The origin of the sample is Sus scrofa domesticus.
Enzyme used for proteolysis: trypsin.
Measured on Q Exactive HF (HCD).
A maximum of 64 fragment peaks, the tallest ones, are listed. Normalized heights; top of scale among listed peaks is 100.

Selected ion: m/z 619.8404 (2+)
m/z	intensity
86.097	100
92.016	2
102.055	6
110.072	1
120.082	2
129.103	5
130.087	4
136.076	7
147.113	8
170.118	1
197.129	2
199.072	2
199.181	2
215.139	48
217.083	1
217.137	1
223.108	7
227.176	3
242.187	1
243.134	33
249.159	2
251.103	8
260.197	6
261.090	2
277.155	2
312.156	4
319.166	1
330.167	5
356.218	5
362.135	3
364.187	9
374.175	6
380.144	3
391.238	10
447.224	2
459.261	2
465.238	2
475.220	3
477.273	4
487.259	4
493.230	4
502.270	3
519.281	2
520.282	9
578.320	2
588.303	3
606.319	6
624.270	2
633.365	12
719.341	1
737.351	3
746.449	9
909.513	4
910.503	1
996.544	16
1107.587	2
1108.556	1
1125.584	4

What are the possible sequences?
- IESYIIEMLK, high

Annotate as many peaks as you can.
| m/z | ion |
|---|---|
| 86.10 | immonium L/I |
| 102.06 | immonium E |
| 129.10 | y1-H2O |
| 130.09 | y1-NH3 |
| 136.08 | immonium Y |
| 147.11 | y1 |
| 199.07 | int ES-H2O |
| 199.18 | int II-CO |
| 215.14 | a2 |
| 217.08 | int ES |
| 223.11 | int SY-CO |
| 227.18 | int II |
| 242.19 | y2-H2O |
| 243.13 | b2 |
| 249.16 | int YI-CO |
| 251.10 | int SY |
| 260.20 | y2 |
| 261.09 | int EM |
| 277.16 | int YI |
| 312.16 | b3-H2O |
| 330.17 | b3 |
| 356.22 | int IIE |
| 362.14 | int ESY-H2O |
| 364.19 | int SYI |
| 374.18 | int IEM |
| 380.14 | int ESY |
| 391.24 | y3 |
| 465.24 | a4 |
| 475.22 | b4-H2O |
| 477.27 | int SYII |
| 487.26 | int IIEM |
| 493.23 | b4 |
| 502.27 | y4-H2O |
| 519.28 | int YIIE |
| 520.28 | y4 |
| 578.32 | a5 |
| 588.30 | b5-H2O |
| 606.32 | b5 |
| 633.37 | y5 |
| 746.45 | y6 |
| 909.51 | y7 |
| 996.54 | y8 |
| 1107.59 | y9-H2O |
| 1108.56 | y9-NH3 |
| 1125.58 | y9 |

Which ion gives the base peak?
The ion immonium L/I gives the peak at m/z 86.097; it corresponds to the immonium ion of leucine or isoleucine.

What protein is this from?
Titin (A0A480SN35), residues 8790 to 8799 (shared; other genes: 18).

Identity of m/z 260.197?
For m/z 260.197, the assignment is y2: the last 2 residues (LK), charge 1+.

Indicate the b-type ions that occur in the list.
b2, b3, b4 and b5.